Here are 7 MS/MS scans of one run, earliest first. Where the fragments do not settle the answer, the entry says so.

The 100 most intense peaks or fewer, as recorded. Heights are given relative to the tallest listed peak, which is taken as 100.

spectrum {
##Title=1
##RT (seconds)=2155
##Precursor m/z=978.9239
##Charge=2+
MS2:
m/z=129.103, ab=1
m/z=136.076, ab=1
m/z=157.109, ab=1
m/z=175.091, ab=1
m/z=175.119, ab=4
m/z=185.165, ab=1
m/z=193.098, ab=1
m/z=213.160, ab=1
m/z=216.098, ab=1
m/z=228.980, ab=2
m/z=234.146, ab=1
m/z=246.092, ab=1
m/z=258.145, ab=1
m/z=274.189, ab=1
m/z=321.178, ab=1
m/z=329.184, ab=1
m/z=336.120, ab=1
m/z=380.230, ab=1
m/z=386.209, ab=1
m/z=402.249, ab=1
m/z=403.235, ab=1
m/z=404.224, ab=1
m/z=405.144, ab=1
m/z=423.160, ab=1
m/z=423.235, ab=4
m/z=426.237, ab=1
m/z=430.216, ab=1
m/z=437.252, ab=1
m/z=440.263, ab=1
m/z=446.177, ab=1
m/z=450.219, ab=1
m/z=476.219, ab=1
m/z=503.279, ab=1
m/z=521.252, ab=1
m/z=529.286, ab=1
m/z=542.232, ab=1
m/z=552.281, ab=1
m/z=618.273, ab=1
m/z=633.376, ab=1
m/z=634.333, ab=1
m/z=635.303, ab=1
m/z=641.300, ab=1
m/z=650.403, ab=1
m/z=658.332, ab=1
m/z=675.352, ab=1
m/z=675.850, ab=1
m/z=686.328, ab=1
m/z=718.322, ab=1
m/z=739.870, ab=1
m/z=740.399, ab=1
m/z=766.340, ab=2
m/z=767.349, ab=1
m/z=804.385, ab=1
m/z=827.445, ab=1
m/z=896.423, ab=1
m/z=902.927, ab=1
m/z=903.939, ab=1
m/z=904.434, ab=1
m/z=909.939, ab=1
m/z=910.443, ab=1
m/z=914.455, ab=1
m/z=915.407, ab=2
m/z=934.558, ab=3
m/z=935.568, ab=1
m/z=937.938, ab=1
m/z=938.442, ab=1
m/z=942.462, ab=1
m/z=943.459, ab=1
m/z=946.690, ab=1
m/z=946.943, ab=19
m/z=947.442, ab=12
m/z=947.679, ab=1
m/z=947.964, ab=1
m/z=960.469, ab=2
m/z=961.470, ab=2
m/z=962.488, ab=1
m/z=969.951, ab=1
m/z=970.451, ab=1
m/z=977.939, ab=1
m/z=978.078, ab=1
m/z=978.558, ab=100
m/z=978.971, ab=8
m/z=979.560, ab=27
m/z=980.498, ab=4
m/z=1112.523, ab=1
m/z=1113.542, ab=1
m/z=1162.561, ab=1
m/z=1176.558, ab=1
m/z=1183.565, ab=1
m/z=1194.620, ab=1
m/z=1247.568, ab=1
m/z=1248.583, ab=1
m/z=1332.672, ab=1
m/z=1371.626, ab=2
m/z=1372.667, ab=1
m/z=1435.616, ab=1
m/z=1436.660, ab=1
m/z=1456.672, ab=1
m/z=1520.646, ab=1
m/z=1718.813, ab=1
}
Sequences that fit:
1. GYDSVGMASM(ox)DSSHLEVR	0.85
2. another sequence or form	0.15
Monoisotopic mass: 1955.8353 Da | Explained intensity: 7%
Marked peaks: 175.119 (y1); 1371.626 (y13-CH4SO); 1183.565 (y11-CH4SO); 1435.616 (y13); 1247.568 (y11); 403.235 (y3); 942.462 (y8); 193.098 (a2); 274.189 (y2); 718.322 (y13 2+); 827.445 (y7); 943.459 (y8 isotope); 386.209 (y3-NH3); 336.120 (b3); 423.160 (b4); 157.109 (y1-H2O); 740.399 (y6); 136.076 (immonium Y); 405.144 (b4-H2O)

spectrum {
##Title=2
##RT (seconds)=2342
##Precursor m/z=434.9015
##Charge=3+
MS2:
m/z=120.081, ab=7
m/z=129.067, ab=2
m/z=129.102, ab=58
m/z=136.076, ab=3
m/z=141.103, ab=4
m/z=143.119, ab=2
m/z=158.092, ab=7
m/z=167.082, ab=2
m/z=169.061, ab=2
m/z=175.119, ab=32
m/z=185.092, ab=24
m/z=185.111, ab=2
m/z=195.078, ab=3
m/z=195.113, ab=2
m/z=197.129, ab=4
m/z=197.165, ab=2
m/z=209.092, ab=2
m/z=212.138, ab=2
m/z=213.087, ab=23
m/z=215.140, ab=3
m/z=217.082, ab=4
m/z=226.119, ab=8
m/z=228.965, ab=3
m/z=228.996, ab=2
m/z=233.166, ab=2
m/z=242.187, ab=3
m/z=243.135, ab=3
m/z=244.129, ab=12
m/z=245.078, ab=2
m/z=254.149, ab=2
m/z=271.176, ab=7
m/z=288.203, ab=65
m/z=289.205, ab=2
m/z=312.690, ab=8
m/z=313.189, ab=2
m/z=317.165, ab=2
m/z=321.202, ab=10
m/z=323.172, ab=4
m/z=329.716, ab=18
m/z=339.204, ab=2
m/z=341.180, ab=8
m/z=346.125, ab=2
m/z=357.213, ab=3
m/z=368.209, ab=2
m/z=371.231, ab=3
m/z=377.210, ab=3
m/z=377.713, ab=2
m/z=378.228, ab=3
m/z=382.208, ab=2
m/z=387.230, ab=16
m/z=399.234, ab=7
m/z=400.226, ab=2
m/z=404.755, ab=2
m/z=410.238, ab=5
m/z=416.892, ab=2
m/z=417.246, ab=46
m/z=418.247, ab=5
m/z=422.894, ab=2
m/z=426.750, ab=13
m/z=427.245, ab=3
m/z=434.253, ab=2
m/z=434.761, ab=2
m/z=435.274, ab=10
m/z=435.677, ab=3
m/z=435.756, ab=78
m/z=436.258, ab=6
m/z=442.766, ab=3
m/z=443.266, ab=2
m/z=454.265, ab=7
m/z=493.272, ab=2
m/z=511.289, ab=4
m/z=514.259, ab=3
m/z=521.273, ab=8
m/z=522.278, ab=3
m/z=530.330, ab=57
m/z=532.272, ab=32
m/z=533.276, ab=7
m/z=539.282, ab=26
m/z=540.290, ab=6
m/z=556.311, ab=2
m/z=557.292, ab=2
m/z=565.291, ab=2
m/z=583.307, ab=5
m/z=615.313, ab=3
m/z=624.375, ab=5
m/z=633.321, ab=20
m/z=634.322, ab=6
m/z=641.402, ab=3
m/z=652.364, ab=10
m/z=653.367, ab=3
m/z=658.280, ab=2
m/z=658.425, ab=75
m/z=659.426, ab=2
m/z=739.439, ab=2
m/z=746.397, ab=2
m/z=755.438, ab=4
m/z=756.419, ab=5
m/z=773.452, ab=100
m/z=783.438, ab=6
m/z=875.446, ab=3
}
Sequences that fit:
1. EGLKEITDEIR	0.99
Monoisotopic mass: 1301.6827 Da | Explained intensity: 31%
Marked peaks: 288.203 (y2); 417.246 (y3); 532.272 (y4); 175.119 (y1); 539.282 (b5-H2O); 633.321 (y5); 652.364 (b6-H2O); 399.234 (y3-H2O); 158.092 (y1-NH3); 533.276 (y4 isotope); 271.176 (y2-NH3); 540.290 (b5-H2O isotope); 634.322 (y5 isotope); 410.238 (b4-H2O); 418.247 (y3 isotope); 875.446 (y7); 653.367 (b6-H2O isotope); 371.231 (internal LKE); 615.313 (y5-H2O); 514.259 (y4-H2O); 377.210 (b7-H2O 2+); 346.125 (internal TDE); 557.292 (b5); 377.713 (b7-H2O 2+ isotope); 746.397 (y6); 169.061 (b2-H2O); 317.165 (y5 2+); 493.272 (y8-H2O 2+); 289.205 (y2 isotope)

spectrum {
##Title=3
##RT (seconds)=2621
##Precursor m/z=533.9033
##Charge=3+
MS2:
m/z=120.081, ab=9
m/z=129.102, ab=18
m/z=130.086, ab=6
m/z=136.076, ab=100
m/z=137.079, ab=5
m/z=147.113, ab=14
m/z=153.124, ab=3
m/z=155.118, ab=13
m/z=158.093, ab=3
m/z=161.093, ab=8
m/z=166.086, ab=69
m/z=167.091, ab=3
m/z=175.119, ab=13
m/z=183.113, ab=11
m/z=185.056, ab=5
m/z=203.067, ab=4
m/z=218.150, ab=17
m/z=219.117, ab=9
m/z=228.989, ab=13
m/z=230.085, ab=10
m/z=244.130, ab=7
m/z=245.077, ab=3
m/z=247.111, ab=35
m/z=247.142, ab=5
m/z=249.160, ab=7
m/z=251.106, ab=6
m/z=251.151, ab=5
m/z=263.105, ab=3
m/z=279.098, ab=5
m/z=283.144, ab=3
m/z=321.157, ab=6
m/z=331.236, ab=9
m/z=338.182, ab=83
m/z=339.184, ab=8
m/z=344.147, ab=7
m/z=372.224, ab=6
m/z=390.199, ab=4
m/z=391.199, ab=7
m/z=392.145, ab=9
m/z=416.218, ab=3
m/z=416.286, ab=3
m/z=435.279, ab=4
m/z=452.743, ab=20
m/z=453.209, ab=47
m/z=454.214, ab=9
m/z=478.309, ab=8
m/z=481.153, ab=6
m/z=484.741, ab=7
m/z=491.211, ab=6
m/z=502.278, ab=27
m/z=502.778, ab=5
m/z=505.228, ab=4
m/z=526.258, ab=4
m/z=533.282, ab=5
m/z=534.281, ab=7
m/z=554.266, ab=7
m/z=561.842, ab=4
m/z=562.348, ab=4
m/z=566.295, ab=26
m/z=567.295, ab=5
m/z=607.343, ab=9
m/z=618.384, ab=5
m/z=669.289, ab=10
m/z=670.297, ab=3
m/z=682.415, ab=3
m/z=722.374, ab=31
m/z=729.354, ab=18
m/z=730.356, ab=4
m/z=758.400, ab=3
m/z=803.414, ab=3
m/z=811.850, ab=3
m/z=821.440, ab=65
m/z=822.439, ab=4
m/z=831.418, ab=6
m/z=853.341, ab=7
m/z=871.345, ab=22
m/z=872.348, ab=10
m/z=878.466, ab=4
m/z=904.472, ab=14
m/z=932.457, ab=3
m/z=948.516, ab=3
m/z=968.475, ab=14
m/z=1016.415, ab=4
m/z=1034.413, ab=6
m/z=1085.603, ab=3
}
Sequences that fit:
1. KDFYDSDYIDYR	0.99
Monoisotopic mass: 1598.6889 Da | Explained intensity: 41%
Marked peaks: 136.076 (immonium Y); 338.182 (y2); 453.209 (y3); 566.295 (y4); 871.345 (b7); 729.354 (y5); 175.119 (y1); 872.348 (b7 isotope); 669.289 (b5); 454.214 (y3 isotope); 120.081 (immonium F); 339.184 (y2 isotope); 853.341 (b7-H2O); 244.130 (b2); 391.199 (b3); 554.266 (b4); 321.157 (y2-NH3); 1034.413 (b8); 137.079 (immonium Y isotope); 567.295 (y4 isotope); 730.356 (y5 isotope); 1016.415 (b8-H2O); 158.093 (y1-NH3); 670.297 (b5 isotope)
Looks chimeric with: VM(ox)VDEFLAK (2+), giving 147.113 (y1); 218.150 (y2); 247.111 (b2); 331.236 (y3); 607.343 (y5); 722.374 (y6); 821.440 (y7); 968.475 (y8)

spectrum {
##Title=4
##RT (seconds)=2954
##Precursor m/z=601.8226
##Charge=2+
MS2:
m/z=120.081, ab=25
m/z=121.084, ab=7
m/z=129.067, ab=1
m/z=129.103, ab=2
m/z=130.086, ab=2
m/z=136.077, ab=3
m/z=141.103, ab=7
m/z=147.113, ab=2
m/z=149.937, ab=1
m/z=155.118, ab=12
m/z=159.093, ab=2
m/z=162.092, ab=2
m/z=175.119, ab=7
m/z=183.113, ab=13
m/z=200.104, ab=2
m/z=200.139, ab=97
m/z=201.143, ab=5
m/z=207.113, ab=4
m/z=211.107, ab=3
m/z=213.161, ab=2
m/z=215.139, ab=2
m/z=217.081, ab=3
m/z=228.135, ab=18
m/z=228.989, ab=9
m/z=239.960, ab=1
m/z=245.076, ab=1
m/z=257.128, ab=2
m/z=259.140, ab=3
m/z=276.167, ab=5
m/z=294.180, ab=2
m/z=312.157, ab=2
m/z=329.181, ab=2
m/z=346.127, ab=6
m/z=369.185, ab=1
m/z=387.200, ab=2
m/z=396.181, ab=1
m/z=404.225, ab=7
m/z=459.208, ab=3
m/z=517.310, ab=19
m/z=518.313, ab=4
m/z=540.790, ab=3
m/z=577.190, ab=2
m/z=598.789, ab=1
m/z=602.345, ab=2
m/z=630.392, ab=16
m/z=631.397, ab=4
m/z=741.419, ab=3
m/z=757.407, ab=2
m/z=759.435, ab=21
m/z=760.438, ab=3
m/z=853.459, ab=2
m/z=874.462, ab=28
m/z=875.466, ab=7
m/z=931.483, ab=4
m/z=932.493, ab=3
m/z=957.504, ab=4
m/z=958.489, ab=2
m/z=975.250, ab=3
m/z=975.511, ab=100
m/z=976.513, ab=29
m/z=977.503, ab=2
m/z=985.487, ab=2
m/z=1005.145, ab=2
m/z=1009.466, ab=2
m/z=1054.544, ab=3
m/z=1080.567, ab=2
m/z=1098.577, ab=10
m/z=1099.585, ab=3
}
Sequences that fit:
1. NITEDILQTR	0.80
2. NITDEILQTR	0.15
These differ by one swap of neighbours.
Marked peaks under the best match: 975.511 (y8); 200.139 (a2); 976.513 (y8 isotope); 874.462 (y7); 517.310 (y4); 228.135 (b2); 630.392 (y5); 175.119 (y1); 875.466 (y7 isotope); 404.225 (y3); 346.127 (internal TED); 201.143 (a2 isotope); 276.167 (y2); 518.313 (y4 isotope); 957.504 (y8-H2O); 631.397 (y5 isotope); 259.140 (y2-NH3); 217.081 (internal ED-CO); 211.107 (b2-NH3); 459.208 (internal ITED); 215.139 (internal IT); 312.157 (b3-NH3); 387.200 (y3-NH3); 329.181 (b3); 958.489 (y8-NH3); 245.076 (internal ED)

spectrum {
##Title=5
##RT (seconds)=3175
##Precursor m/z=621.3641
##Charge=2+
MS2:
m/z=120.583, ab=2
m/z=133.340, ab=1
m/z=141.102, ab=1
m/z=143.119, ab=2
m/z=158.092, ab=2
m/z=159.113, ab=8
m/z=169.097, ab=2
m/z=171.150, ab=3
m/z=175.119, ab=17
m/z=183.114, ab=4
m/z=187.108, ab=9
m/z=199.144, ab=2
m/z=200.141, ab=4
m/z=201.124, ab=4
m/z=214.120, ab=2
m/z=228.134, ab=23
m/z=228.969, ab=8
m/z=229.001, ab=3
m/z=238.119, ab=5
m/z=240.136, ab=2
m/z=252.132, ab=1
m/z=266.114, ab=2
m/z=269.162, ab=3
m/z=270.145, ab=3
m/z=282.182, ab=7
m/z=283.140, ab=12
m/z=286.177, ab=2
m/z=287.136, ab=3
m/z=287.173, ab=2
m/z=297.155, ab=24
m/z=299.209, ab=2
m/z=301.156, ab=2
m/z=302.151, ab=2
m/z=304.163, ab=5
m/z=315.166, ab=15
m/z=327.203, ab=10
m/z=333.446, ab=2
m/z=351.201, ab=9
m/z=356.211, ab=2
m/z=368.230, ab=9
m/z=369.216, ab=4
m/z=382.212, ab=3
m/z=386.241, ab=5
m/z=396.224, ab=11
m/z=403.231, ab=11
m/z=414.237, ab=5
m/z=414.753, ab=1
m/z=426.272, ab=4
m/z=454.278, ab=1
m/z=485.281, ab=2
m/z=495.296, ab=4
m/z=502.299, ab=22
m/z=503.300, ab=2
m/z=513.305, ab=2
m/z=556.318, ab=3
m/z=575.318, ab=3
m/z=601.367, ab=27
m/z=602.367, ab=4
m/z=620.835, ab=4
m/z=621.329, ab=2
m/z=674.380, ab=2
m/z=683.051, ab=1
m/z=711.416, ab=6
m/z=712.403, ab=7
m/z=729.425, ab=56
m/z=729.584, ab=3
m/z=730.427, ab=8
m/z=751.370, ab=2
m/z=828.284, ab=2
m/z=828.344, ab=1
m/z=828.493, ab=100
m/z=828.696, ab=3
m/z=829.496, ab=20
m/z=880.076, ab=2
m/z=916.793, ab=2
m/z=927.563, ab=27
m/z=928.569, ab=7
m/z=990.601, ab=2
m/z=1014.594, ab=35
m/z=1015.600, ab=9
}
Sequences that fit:
1. GGLSVVQVVVER	0.99
Monoisotopic mass: 1240.7139 Da | Explained intensity: 81%
Marked peaks: 828.493 (y7); 729.425 (y6); 1014.594 (y9); 927.563 (y8); 601.367 (y5); 297.155 (b4-H2O); 228.134 (b3); 502.299 (y4); 829.496 (y7 isotope); 175.119 (y1); 315.166 (b4); 403.231 (y3); 396.224 (b5-H2O); 327.203 (internal VVQ); 1015.600 (y9 isotope); 187.108 (internal SV); 159.113 (internal SV-CO); 730.427 (y6 isotope); 928.569 (y8 isotope); 712.403 (y6-NH3); 711.416 (y6-H2O); 386.241 (a5); 414.237 (b5); 304.163 (y2); 495.296 (b6-H2O); 201.124 (internal LS); 200.141 (a3); 183.114 (internal LS-H2O); 426.272 (internal VVQV); 602.367 (y5 isotope); 171.150 (internal VV-CO); 287.136 (y2-NH3); 287.173 (a4); 199.144 (internal VV); 286.177 (internal SVV); 503.300 (y4 isotope); 356.211 (y6-H2O 2+); 169.097 (internal SV-H2O); 158.092 (y1-NH3); 513.305 (b6); 414.753 (y7 2+)

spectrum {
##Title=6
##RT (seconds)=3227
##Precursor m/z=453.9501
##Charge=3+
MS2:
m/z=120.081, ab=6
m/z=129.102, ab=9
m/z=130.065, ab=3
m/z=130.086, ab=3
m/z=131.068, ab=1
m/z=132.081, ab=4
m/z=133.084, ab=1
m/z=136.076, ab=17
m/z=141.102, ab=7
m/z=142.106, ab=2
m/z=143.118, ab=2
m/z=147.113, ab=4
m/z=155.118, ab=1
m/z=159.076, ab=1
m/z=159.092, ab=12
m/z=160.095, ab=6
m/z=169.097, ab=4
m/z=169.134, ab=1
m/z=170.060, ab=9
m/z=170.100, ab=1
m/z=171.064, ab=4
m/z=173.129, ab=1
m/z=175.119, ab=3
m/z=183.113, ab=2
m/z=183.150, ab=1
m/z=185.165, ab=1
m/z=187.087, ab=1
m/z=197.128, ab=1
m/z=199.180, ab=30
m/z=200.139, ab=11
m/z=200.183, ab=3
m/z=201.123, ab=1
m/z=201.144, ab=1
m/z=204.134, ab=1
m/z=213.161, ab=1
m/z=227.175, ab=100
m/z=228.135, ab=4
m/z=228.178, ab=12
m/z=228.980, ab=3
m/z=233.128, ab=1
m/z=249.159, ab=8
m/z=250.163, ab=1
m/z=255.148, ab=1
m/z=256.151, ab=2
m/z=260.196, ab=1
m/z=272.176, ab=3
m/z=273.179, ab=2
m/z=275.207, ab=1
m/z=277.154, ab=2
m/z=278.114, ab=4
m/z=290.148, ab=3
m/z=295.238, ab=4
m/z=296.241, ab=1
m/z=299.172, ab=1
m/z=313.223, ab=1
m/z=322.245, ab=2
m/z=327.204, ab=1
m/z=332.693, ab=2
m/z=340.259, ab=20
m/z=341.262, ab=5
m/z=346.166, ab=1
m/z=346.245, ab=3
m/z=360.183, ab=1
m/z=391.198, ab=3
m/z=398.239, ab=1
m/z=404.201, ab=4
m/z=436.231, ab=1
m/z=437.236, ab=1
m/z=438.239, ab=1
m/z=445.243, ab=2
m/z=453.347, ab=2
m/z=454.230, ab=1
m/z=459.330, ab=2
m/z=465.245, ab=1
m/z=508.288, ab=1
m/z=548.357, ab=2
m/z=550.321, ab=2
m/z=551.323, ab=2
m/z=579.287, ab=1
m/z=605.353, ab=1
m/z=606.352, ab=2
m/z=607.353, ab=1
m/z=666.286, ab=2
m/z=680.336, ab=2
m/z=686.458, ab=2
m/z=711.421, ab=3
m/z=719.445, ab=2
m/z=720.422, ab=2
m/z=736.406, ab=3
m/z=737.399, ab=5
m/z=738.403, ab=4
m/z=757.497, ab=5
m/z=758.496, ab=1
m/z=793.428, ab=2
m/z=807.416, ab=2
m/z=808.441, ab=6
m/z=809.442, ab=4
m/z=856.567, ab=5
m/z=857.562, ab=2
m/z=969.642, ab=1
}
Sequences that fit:
1. LYNIVANLIAKK	0.90
Monoisotopic mass: 1358.8286 Da | Explained intensity: 16%
Marked peaks: 136.076 (immonium Y); 129.102 (y1-H2O); 249.159 (a2); 856.567 (y8); 757.497 (y7); 147.113 (y1); 391.198 (b3); 130.086 (y1-NH3); 346.245 (y3); 277.154 (b2); 459.330 (y4); 857.562 (y8 isotope); 686.458 (y6); 275.207 (y2); 758.496 (y7 isotope); 250.163 (a2 isotope); 969.642 (y9)

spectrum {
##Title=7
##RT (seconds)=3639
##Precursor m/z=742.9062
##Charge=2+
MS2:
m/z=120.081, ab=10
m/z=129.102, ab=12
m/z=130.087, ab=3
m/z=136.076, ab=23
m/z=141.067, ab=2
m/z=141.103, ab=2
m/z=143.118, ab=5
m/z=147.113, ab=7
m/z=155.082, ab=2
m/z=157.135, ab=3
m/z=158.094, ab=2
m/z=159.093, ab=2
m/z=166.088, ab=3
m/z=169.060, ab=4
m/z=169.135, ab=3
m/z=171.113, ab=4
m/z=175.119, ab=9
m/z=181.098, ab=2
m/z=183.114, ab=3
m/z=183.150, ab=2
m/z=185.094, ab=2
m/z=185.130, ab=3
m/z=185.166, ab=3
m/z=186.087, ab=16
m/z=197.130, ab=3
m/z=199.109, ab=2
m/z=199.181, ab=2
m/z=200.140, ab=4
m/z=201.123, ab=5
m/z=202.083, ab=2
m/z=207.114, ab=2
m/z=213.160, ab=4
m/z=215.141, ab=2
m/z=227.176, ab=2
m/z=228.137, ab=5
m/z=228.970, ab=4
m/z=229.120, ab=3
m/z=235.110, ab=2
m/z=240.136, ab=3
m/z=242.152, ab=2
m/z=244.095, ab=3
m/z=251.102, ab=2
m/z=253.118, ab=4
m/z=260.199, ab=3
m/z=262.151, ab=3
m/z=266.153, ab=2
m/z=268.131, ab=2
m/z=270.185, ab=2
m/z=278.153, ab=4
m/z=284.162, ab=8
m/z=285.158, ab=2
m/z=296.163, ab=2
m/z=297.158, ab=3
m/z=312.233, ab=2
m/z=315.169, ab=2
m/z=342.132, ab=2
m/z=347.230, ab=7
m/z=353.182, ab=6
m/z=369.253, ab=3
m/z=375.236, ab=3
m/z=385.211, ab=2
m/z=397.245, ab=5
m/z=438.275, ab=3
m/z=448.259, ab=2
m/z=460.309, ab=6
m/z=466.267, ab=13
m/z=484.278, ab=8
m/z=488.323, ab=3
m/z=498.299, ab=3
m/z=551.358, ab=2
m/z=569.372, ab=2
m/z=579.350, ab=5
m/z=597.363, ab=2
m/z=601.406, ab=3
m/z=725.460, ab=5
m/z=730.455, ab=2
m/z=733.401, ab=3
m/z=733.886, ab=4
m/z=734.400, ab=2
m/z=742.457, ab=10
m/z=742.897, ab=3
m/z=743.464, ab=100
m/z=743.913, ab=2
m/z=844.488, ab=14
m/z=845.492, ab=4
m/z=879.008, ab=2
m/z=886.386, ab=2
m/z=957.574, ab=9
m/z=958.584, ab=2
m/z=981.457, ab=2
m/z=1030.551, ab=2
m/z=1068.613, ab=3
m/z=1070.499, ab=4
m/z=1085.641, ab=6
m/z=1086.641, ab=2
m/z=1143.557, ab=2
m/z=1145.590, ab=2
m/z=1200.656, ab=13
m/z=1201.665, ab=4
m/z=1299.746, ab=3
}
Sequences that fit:
1. ANVDQINELLLSR	0.99
Monoisotopic mass: 1483.7995 Da | Explained intensity: 22%
Marked peaks: 186.087 (b2); 844.488 (y7); 1200.656 (y10); 175.119 (y1); 957.574 (y8); 1085.641 (y9); 1201.665 (y10 isotope); 169.060 (b2-NH3); 845.492 (y7 isotope); 601.406 (y5); 488.323 (y4); 375.236 (y3); 1299.746 (y11); 1068.613 (y9-NH3); 262.151 (y2); 1086.641 (y9 isotope); 285.158 (b3); 730.455 (y6); 158.094 (a2); 268.131 (b3-NH3); 958.584 (y8 isotope)

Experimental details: Sample conditions: organism: Metallosphaera javensis; material: whole cells; treatment: none (host monoculture). Protease used: trypsin. These are HCD spectra acquired on Orbitrap Exploris 480.